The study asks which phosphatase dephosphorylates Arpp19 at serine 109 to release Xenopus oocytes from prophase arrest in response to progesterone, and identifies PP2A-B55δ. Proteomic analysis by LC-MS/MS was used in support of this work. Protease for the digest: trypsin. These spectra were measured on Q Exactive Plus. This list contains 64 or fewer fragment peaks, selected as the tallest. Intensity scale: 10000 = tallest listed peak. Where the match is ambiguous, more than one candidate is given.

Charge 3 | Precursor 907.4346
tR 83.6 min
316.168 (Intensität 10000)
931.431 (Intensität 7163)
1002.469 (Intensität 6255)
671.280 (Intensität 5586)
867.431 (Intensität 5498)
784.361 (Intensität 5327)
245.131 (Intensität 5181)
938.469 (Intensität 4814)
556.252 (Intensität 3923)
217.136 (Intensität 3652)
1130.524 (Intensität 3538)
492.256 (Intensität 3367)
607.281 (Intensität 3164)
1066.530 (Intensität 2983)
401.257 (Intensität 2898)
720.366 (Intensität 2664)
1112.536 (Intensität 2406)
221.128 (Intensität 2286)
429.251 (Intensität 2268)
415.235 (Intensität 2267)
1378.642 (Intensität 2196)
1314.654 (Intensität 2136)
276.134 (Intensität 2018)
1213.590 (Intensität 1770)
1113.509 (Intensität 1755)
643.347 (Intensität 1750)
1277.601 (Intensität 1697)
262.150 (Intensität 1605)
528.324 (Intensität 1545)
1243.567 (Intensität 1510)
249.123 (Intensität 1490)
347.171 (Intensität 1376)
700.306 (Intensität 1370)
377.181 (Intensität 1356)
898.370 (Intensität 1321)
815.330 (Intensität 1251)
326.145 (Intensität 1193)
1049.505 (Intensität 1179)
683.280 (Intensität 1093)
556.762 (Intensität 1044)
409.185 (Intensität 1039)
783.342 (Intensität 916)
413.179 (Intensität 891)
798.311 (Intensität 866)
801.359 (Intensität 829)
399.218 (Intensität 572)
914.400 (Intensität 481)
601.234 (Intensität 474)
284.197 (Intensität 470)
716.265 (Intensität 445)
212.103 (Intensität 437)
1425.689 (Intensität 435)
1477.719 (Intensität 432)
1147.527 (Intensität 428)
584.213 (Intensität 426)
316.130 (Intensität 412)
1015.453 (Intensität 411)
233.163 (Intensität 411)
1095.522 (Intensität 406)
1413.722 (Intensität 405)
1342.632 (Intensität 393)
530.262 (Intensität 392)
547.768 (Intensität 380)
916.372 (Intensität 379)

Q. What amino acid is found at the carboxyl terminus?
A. Arginine, symbol R.

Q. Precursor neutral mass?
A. Evaluating 3 × (m/z − 1.00728) gives 2719.282 Da.

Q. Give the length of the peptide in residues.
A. Length: 24 residues.

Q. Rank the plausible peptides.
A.
1) IMAIVDPNNSGMVTFQAFIDFM[+15.9949]SR	very strong, 99%

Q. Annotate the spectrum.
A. internal PN = 212.103, a2 = 217.136, internal TF-CO = 221.128, b2 = 245.131, internal TF = 249.123, y2 = 262.150, internal FQ = 276.134, internal AIV = 284.197, b3 = 316.168, internal PNN = 326.145, internal FQA = 347.171, internal TFQ = 377.181, a4 = 401.257, y3 = 409.185, internal PNNS = 413.179, internal MAIV = 415.235, b4 = 429.251, y4-CH4SO = 492.256, b5 = 528.324, y4 = 556.252, y9-H2O 2+ = 556.762, internal PNNSGM = 601.234, y5-CH4SO = 607.281, b6 = 643.347, y5 = 671.280, y6-CH4SO = 720.366, y6 = 784.361, y7-CH4SO = 867.431, y7-NH3 = 914.400, y7 = 931.431, y8-CH4SO = 938.469, y8 = 1002.469, y9-CH4SO = 1066.530, b11 = 1112.536, y9-NH3 = 1113.509, y9 = 1130.524, y10-CH4SO = 1213.590, b12 = 1243.567, y10 = 1277.601, y11 = 1378.642, b14-H2O = 1425.689, y12 = 1477.719

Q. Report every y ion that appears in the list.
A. y2, y3, y4, y5, y6, y7, y8, y9, y10, y11 and y12.